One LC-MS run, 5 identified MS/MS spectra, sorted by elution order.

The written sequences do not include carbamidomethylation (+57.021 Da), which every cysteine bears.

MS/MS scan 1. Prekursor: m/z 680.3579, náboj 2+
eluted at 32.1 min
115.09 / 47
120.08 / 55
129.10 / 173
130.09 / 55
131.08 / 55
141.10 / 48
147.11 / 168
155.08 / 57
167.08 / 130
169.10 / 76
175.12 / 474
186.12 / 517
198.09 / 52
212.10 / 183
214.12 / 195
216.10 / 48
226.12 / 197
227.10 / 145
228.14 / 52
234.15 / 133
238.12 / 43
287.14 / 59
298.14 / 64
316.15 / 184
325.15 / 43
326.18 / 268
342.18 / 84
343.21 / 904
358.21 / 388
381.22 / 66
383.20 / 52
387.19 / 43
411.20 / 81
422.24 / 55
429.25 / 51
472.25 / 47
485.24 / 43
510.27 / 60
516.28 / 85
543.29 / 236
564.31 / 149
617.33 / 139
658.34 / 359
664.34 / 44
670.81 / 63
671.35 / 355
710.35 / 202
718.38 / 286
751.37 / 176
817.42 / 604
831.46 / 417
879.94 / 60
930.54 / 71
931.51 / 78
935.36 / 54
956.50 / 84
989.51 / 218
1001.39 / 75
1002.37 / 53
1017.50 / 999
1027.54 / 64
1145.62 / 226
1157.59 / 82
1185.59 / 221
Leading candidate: NVQSVITTSAPNK selected as M+1 (prob. 90%)
Modified residues: none | Formula: C57H99N17O21 | Monoisotopic mass: 1357.7201 Da | Intensity explained: 32% | Protein match: Integrator complex subunit 2 (INTS2, Q9H0H0)
Matched peaks: y1 at 147.11, y3 at 358.21, y4 at 429.25, y5 at 516.28, y6 at 617.33, y7 at 718.38, y8 at 831.46, y11 at 1145.62, b2 at 214.12, b3 at 342.18, y1-H2O at 129.10, y1-NH3 at 130.09, y11-H2O++ at 564.31, b3-NH3 at 325.15, b4-H2O at 411.20, b5-H2O at 510.27, a2 at 186.12, prec-NH3++ at 671.35

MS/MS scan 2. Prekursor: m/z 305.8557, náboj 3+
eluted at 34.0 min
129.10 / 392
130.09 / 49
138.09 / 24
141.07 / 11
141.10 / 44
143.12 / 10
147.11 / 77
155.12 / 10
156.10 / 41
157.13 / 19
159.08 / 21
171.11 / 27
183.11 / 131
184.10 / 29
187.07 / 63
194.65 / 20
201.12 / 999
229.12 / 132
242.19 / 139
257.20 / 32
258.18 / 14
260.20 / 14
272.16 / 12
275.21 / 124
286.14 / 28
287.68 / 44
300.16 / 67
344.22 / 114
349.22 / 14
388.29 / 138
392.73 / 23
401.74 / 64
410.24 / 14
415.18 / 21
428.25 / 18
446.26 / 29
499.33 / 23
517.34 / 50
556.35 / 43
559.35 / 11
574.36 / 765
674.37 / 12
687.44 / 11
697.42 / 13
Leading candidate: LDLGELKK (prob. 98%)
Modified residues: none | Formula: C41H74N10O13 | Monoisotopic mass: 914.5437 Da | Intensity explained: 89%
Matched peaks: y1 at 147.11, y2 at 275.21, y3 at 388.29, y3++ at 194.65, y4 at 517.34, y5 at 574.36, y5++ at 287.68, y6 at 687.44, y6++ at 344.22, y7++ at 401.74, b2 at 229.12, y1-H2O at 129.10, y1-NH3 at 130.09, y2-H2O at 257.20, y2-NH3 at 258.18, y4-H2O at 499.33, y5-H2O at 556.35, y7-H2O++ at 392.73, a2 at 201.12, int. LG-CO at 143.12, int. GE-CO at 159.08, int. LG at 171.11, int. GE at 187.07, int. LK at 242.19, int. DLG at 286.14, int. LGE at 300.16, int. DLGE at 415.18, int. GELK at 428.25

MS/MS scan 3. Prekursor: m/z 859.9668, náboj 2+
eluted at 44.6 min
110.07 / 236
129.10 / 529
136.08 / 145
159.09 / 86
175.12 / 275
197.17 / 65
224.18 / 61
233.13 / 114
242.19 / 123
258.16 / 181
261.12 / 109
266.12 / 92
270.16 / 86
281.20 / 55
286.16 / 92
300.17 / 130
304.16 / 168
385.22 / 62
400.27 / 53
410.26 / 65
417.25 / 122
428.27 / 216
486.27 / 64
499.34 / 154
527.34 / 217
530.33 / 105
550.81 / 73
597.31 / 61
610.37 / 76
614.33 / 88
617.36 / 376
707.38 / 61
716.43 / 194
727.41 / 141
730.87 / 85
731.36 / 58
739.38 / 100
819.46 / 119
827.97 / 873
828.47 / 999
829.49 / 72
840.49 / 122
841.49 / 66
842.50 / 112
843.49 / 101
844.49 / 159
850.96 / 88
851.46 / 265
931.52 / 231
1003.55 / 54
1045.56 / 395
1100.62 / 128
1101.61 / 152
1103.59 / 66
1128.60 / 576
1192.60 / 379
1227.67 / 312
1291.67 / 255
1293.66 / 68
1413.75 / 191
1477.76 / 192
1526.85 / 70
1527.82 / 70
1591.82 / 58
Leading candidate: KLWVM[Oxidation]NSQVSLIER (prob. 99%)
Modified residues: oxidation on M5 | Formula: C76H127N21O22S | Monoisotopic mass: 1717.9185 Da | Intensity explained: 67% | Protein match: Leucine-rich repeat-containing protein 4 (LRRC4, Q9HBW1)
Matched peaks: y1 at 175.12, y2 at 304.16, y3 at 417.25, y4 at 530.33, y5 at 617.36, y6 at 716.43, y7 at 844.49, y8 at 931.52, y9 at 1045.56, y10 at 1192.60, y11 at 1291.67, y12 at 1477.76, y12++ at 739.38, b2 at 242.19, b3 at 428.27, b4 at 527.34, y10-CH4SO at 1128.60, y11-CH4SO at 1227.67, y12-CH4SO at 1413.75, y12-CH4SO++ at 707.38, y12-NH3++ at 730.87, b2-H2O at 224.18, b3-H2O at 410.26, b5-CH4SO at 610.37, a3 at 400.27, a4 at 499.34, prec-CH4SO++ at 827.97, prec-H2O++ at 850.96, prec-NH3++ at 851.46, immonium W at 159.09, prec-CH4SO++ isotope at 828.47

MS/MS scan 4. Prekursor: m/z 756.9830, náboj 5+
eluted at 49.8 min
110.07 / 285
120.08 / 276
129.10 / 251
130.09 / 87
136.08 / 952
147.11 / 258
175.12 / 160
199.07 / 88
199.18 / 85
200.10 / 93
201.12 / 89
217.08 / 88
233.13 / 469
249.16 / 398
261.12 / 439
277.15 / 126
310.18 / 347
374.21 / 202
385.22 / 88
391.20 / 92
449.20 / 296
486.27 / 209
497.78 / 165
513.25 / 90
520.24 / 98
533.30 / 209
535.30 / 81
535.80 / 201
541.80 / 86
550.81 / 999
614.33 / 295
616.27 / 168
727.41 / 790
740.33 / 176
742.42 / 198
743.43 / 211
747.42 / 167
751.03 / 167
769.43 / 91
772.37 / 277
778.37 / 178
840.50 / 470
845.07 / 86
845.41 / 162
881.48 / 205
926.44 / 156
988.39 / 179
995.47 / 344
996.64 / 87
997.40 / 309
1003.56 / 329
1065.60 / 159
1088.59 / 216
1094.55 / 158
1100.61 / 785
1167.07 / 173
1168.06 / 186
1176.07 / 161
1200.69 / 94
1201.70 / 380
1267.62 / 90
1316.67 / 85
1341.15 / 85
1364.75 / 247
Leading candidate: [Carbamyl]-PAHGAHWTENSLGNSLHPTVTTISEPYIIQTHTK (prob. 90%)
Modified residues: carbamylation on the N-terminus | Formula: C167H254N48O53 | Monoisotopic mass: 3779.8656 Da | Intensity explained: 56% | Protein match: Leucine-rich repeat-containing protein 4 (LRRC4, Q9HBW1)
Matched peaks: y1 at 147.11, y3 at 385.22, y4 at 486.27, y5 at 614.33, y6 at 727.41, y7 at 840.50, y8 at 1003.56, y9 at 1100.61, y9++ at 550.81, y11 at 1316.67, b11++ at 616.27, b21+++ at 751.03, b25++ at 1341.15, y1-H2O at 129.10, y1-NH3 at 130.09, y9-H2O++ at 541.80, b22-NH3++ at 1168.06, b24-H2O++ at 1267.62, int. SE-H2O at 199.07, int. SL at 201.12, int. SE at 217.08, int. PY-CO at 233.13, int. YI-CO at 249.16, int. PY at 261.12, int. YI at 277.15, int. PYI at 374.21, immonium H at 110.07, immonium Y at 136.08

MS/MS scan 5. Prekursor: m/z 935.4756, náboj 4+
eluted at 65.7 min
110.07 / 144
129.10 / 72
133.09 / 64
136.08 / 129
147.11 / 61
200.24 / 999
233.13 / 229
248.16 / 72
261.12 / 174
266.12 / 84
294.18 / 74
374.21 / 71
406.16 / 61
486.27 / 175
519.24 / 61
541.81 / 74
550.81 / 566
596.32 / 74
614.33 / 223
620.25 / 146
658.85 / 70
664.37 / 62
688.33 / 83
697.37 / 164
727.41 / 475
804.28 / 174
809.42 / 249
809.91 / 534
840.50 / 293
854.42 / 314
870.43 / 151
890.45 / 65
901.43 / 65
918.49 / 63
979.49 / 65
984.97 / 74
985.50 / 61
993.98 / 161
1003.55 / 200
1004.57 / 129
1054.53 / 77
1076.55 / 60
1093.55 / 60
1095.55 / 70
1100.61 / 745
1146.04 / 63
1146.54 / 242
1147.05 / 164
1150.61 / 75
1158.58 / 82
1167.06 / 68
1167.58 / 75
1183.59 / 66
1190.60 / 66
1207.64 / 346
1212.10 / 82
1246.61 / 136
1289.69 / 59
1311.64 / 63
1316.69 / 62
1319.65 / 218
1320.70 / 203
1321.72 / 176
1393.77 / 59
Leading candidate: PAHGAHWTENSLGNSLHPTVTTISEPYIIQTHTK selected as M+1 (prob. 90%)
Modified residues: none | Formula: C166H253N47O52 | Monoisotopic mass: 3736.8598 Da | Intensity explained: 42% | Protein match: Leucine-rich repeat-containing protein 4 (LRRC4, Q9HBW1)
Matched peaks: y1 at 147.11, y2 at 248.16, y4 at 486.27, y5 at 614.33, y6 at 727.41, y7 at 840.50, y8 at 1003.55, y9 at 1100.61, y9++ at 550.81, y11 at 1316.69, y11++ at 658.85, y32+++ at 1190.60, b25++ at 1319.65, y1-H2O at 129.10, y5-H2O at 596.32, y9-H2O++ at 541.81, b22-H2O++ at 1146.04, b22-NH3++ at 1146.54, b24-NH3++ at 1246.61, int. AHG at 266.12, int. PYI at 374.21, immonium H at 110.07, immonium Y at 136.08

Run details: Organism: Homo sapiens. enzyme=trypsin. Fragment ions were generated by HCD.